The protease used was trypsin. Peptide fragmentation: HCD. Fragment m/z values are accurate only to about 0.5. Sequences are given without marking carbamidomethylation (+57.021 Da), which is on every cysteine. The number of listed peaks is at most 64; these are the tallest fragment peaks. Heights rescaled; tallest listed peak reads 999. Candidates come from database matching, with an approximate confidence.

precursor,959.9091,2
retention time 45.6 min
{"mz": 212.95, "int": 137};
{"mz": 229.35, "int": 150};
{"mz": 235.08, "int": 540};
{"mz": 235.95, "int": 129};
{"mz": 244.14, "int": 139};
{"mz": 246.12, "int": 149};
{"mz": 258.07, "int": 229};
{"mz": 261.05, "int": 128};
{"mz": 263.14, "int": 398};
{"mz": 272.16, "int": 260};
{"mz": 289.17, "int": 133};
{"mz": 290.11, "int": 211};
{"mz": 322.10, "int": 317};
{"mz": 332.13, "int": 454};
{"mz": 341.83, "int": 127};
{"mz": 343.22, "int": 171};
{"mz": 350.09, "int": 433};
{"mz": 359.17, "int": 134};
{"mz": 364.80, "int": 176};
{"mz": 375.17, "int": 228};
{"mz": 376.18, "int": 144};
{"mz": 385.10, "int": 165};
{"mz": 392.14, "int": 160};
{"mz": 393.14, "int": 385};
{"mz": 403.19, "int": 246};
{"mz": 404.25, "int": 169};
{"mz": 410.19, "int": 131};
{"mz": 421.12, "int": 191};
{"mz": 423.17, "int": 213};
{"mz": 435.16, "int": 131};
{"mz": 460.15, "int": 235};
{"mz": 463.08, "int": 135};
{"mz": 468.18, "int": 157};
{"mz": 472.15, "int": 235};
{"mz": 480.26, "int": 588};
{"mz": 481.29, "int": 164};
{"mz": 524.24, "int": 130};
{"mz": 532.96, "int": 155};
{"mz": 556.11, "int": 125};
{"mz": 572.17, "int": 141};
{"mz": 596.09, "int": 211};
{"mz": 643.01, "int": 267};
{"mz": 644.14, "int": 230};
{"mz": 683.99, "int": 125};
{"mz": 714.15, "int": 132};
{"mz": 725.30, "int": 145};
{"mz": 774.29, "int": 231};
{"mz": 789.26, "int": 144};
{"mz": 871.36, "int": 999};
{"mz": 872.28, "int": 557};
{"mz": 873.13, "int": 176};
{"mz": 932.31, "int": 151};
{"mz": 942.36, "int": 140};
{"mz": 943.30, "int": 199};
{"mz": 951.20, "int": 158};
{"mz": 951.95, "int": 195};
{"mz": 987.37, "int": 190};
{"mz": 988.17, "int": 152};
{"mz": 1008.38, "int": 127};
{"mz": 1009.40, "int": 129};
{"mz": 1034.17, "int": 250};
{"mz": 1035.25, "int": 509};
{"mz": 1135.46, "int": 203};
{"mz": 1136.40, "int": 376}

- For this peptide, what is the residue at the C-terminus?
  That is lysine (K).

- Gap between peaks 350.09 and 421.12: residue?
  Measured gap 71.03 versus residue mass 71.04: a match to alanine (A).

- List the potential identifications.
  1) MMSAYAETYPMYGFEK: 99%

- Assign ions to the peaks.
  423.17: y3, 480.26: y4, 774.29: y6, 871.36: y7, 1135.46: y9, 263.14: b2, 350.09: b3, 421.12: b4, 258.07: y2-H2O, 332.13: b3-H2O, 403.19: b4-H2O, 235.08: a2, 322.10: a3, 393.14: a4, 556.11: a5, 481.29: y4 13C, 872.28: y7 13C

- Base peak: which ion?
  The peak at m/z 871.36 comes from y7, that is, the last 7 residues (PMYGFEK), charge 1+.

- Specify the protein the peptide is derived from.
  Ribonuclease HII (rnhB, O31744), residues 207 to 222.

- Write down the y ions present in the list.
  y3, y4, y6, y7 and y9.

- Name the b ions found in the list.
  b2, b3 and b4.